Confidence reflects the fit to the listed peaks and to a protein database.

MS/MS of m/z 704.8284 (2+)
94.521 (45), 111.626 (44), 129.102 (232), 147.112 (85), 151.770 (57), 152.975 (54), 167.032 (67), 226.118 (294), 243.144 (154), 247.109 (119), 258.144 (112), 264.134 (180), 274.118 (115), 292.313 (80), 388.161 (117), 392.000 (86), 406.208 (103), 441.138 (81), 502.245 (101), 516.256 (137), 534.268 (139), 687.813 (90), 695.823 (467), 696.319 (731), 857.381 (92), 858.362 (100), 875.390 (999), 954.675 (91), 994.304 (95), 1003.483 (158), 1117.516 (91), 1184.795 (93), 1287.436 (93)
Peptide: QYNKPEDQMQK, probability 0.99
Modifications: none; Formula: C59H93N17O21S; Precursor error: -2.1 ppm; Matched intensity: 75%; Backbone bonds with an ion: 6 of 10; Protein: Membrane protein insertase YidC (yidC, A0A2D3L8E2); Protein's organism: Prevotella intermedia; Measured neutral mass: 1407.642 Da
Assignments:
b7 875.390
parent-NH3 2+ 696.319
parent-H2O 2+ 695.823
y1-H2O 129.102
a2 264.134
y8 1003.483
int. NK 243.144
b4 534.268
b4-H2O 516.256
b3-H2O 388.161
b2-H2O 274.118
y2-NH3 258.144
y3 406.208
y8 2+ 502.245
b7-NH3 858.362
b7-H2O 857.381
y9 1117.516
y1 147.112

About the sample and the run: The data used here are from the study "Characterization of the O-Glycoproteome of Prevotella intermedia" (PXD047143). Sample: Prevotella intermedia ATCC 25611 = DSM 20706. Cleaved with trypsin. Instrument for these spectra: Orbitrap Fusion Lumos.